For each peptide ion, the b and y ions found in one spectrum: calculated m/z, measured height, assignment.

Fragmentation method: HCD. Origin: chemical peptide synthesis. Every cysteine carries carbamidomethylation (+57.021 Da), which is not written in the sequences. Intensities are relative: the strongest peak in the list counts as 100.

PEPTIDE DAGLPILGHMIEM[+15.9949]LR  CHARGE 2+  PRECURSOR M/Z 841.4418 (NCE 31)
175.119; 3 <y1>
187.071; 6 <b2>
244.093; 54 <b3>
288.203; 1 <y2>
357.177; 12 <b4>
435.238; 2 <y3>
454.230; 7 <b5>
473.236; 3 <y7²⁺>
501.747; 1 <y8²⁺>
558.289; 10 <y9²⁺>
564.281; 4 <y4>
567.314; 6 <b6>
614.831; 2 <y10²⁺>
624.326; 1 <b12²⁺>
663.357; 100 <y11²⁺>
677.365; 4 <y5>
680.398; 2 <b7>
719.899; 5 <y12²⁺>
737.419; 2 <b8>
748.410; 4 <y13²⁺>
783.928; 4 <y14²⁺>
808.406; 9 <y6>
874.478; 2 <b9>
945.464; 9 <y7>
1002.486; 25 <y8>
1005.519; 2 <b10>
1115.570; 13 <y9>
1118.603; 2 <b11>
1228.654; 3 <y10>
1247.645; 1 <b12>
1325.707; 38 <y11>

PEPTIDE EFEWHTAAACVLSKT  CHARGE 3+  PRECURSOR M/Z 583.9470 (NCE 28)
120.066; 15 <y1>
224.642; 5 <y4²⁺>
248.160; 25 <y2>
274.176; 9 <y5²⁺>
277.118; 9 <b2>
335.193; 54 <y3>
354.191; 33 <y6²⁺>
389.710; 9 <y7²⁺>
448.277; 100 <y4>
486.714; 3 <b8²⁺>
522.233; 3 <b9²⁺>
547.345; 76 <y5>
579.800; 17 <y11²⁺>
602.248; 3 <b10²⁺>
651.782; 2 <b11²⁺>
672.840; 24 <y12²⁺>
707.376; 50 <y6>
737.361; 34 <y13²⁺>
778.413; 25 <y7>
810.896; 8 <y14²⁺>
815.888; 1 <b14²⁺>
849.450; 15 <y8>
901.384; 2 <b7>
920.487; 6 <y9>
972.421; 4 <b8>
1021.535; 9 <y10>
1043.458; 7 <b9>
1203.489; 1 <b10>
1302.557; 1 <b11>
1415.641; 1 <b12>

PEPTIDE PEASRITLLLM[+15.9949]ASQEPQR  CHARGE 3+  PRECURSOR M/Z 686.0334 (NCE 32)
175.119; 20 <y1>
227.103; 20 <b2>
298.140; 4 <b3>
303.178; 3 <y2>
378.206; 18 <b7²⁺>
400.230; 60 <y3>
434.748; 47 <b8²⁺>
481.722; 4 <y8²⁺>
491.290; 64 <b9²⁺>
529.273; 27 <y4>
538.264; 9 <y9²⁺>
547.832; 32 <b10²⁺>
621.350; 22 <b11²⁺>
656.868; 3 <b12²⁺>
657.331; 30 <y5>
700.384; 3 <b13²⁺>
744.363; 77 <y6>
755.405; 11 <b7>
815.401; 100 <y7>
868.489; 56 <b8>
915.499; 25 <y16²⁺>
962.436; 46 <y8>
980.020; 11 <y17²⁺>
981.573; 71 <b9>
1075.520; 12 <y9>
1094.657; 33 <b10>

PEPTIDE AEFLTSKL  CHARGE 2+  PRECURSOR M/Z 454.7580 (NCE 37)
132.102; 26 <y1>
201.087; 100 <b2>
260.197; 85 <y2>
347.229; 41 <y3>
348.155; 10 <b3>
448.277; 49 <y4>
561.361; 21 <y5>
708.429; 12 <y6>

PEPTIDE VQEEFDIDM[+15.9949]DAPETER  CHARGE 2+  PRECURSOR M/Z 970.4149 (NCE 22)
175.119; 9 <y1>
228.134; 30 <b2>
304.162; 6 <y2>
357.177; 16 <b3>
405.209; 13 <y3>
486.219; 20 <b4>
596.761; 1 <y10²⁺>
631.305; 100 <y5>
633.288; 15 <b5>
654.275; 1 <y11²⁺>
702.342; 22 <y6>
727.809; 3 <y12²⁺>
748.315; 17 <b6>
792.330; 2 <y13²⁺>
817.369; 13 <y7>
856.851; 23 <y14²⁺>
861.399; 23 <b7>
920.881; 9 <y15²⁺>
964.404; 14 <y8>
976.426; 8 <b8>
1079.431; 53 <y9>
1123.461; 4 <b9>
1192.515; 16 <y10>
1238.488; 8 <b10>
1307.542; 27 <y11>
1309.525; 29 <b11>
1454.610; 19 <y12>
1535.621; 3 <b13>
1583.653; 10 <y13>
1636.668; 2 <b14>
1712.696; 15 <y14>
1765.711; 2 <b15>

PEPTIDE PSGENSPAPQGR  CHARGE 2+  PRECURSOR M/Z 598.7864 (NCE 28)
175.119; 3 <y1>
185.092; 23 <b2>
232.140; 10 <y2>
242.114; 6 <b3>
360.199; 2 <y3>
371.156; 26 <b4>
457.252; 47 <y4>
485.199; 13 <b5>
506.744; 3 <y10²⁺>
528.289; 7 <y5>
550.260; 11 <y11²⁺>
572.231; 21 <b6>
625.342; 100 <y6>
669.284; 2 <b7>
712.374; 31 <y7>
740.321; 17 <b8>
826.417; 34 <y8>
955.459; 7 <y9>
965.432; 3 <b10>
1012.481; 31 <y10>
1099.513; 27 <y11>

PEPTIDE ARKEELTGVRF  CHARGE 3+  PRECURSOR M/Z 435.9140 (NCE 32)
166.086; 4 <y1>
178.624; 1 <b3²⁺>
228.146; 9 <b2>
243.145; 5 <b4²⁺>
290.166; 3 <y5²⁺>
307.666; 12 <b5²⁺>
322.187; 7 <y2>
356.240; 10 <b3>
364.208; 9 <b6²⁺>
414.732; 2 <b7²⁺>
421.256; 9 <y3>
443.243; 4 <b8²⁺>
478.277; 78 <y4>
485.283; 14 <b4>
579.325; 100 <y5>
614.326; 38 <b5>
692.409; 13 <y6>
727.410; 5 <b6>
821.452; 2 <y7>

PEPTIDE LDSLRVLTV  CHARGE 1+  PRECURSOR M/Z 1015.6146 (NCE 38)
219.134; 8 <y2>
229.118; 25 <b2>
316.150; 47 <b3>
585.336; 43 <b5>
587.388; 9 <y5>
684.404; 8 <b6>
700.472; 7 <y6>
787.504; 100 <y7>
797.488; 8 <b7>
898.536; 7 <b8>

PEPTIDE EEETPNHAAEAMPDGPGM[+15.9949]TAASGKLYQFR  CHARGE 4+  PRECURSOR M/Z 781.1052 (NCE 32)
175.119; 58 <y1>
259.092; 44 <b2>
322.187; 29 <y2>
388.135; 16 <b3>
427.748; 6 <y6²⁺>
450.246; 40 <y3>
456.259; 9 <y7²⁺>
490.209; 11 <b9²⁺>
499.775; 14 <y8²⁺>
514.929; 12 <y14³⁺>
533.936; 5 <y15³⁺>
535.293; 13 <y9²⁺>
554.731; 12 <b10²⁺>
570.812; 11 <y10²⁺>
590.249; 21 <b11²⁺>
604.630; 44 <y17³⁺>
613.309; 99 <y4>
621.336; 19 <y11²⁺>
694.853; 15 <y12²⁺>
723.364; 16 <y13²⁺>
726.393; 83 <y5>
771.890; 47 <y14²⁺>
800.401; 87 <y15²⁺>
837.337; 20 <b7>
854.488; 20 <y6>
857.914; 35 <y16²⁺>
906.441; 100 <y17²⁺>
908.374; 24 <b8>
911.510; 58 <y7>
979.412; 21 <b9>
998.542; 90 <y8>
1069.579; 93 <y9>
1108.454; 36 <b10>
1140.616; 58 <y10>
1179.491; 74 <b11>
1241.664; 67 <y11>
1310.532; 21 <b12>

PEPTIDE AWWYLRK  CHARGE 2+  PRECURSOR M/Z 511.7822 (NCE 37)
147.113; 2 <y1>
258.124; 27 <b2>
303.214; 4 <y2>
383.224; 4 <y5²⁺>
416.298; 11 <y3>
444.203; 1 <b3>
476.264; 2 <y6²⁺>
579.361; 43 <y4>
765.441; 100 <y5>
876.452; 1 <b6>
951.520; 2 <y6>

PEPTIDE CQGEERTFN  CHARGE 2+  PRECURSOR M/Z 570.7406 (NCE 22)
133.061; 20 <y1>
280.129; 10 <y2>
289.096; 60 <b2>
346.118; 7 <b3>
381.177; 2 <y3>
431.180; 5 <b7²⁺>
475.161; 9 <b4>
490.725; 27 <y8²⁺>
504.714; 47 <b8²⁺>
537.278; 12 <y4>
604.203; 1 <b5>
666.321; 18 <y5>
760.304; 5 <b6>
795.363; 10 <y6>
852.385; 100 <y7>
861.352; 10 <b7>
980.443; 5 <y8>
1008.420; 15 <b8>

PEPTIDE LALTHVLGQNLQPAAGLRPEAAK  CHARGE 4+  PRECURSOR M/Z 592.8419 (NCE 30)
147.113; 7 <y1>
185.128; 10 <b2>
218.150; 2 <y2>
258.145; 1 <y5²⁺>
289.187; 2 <y3>
298.213; 1 <b3>
318.197; 1 <b6²⁺>
360.877; 6 <y11³⁺>
374.739; 1 <b7²⁺>
421.248; 1 <y8²⁺>
441.258; 1 <y13³⁺>
456.767; 4 <y9²⁺>
467.279; 3 <b9²⁺>
479.272; 2 <y14³⁺>
492.285; 4 <y10²⁺>
515.282; 4 <y5>
524.301; 11 <b10²⁺>
536.319; 3 <b5>
540.812; 100 <y11²⁺>
580.843; 5 <b11²⁺>
604.841; 9 <y12²⁺>
635.388; 8 <b6>
657.369; 2 <y19³⁺>
661.383; 5 <y13²⁺>
691.052; 1 <y20³⁺>
718.404; 5 <y14²⁺>
728.746; 4 <y21³⁺>
748.472; 5 <b7>
752.425; 4 <y22³⁺>
782.434; 1 <y15²⁺>
805.493; 3 <b8>
810.944; 3 <y16²⁺>
841.489; 3 <y8>
867.487; 2 <y17²⁺>
912.526; 4 <y9>
933.552; 5 <b9>
983.563; 3 <y10>
985.550; 1 <y19²⁺>
1047.595; 8 <b10>
1080.616; 8 <y11>
1160.679; 3 <b11>
1288.737; 1 <b12>

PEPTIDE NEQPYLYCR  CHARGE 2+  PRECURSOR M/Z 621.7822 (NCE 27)
175.119; 2 <y1>
244.093; 18 <b2>
335.150; 5 <y2>
372.151; 24 <b3>
387.684; 1 <y5²⁺>
436.210; 8 <y6²⁺>
469.204; 1 <b4>
498.213; 13 <y3>
500.239; 1 <y7²⁺>
611.297; 7 <y4>
632.267; 1 <b5>
745.352; 1 <b6>
774.360; 6 <y5>
871.413; 100 <y6>
908.415; 1 <b7>
999.472; 12 <y7>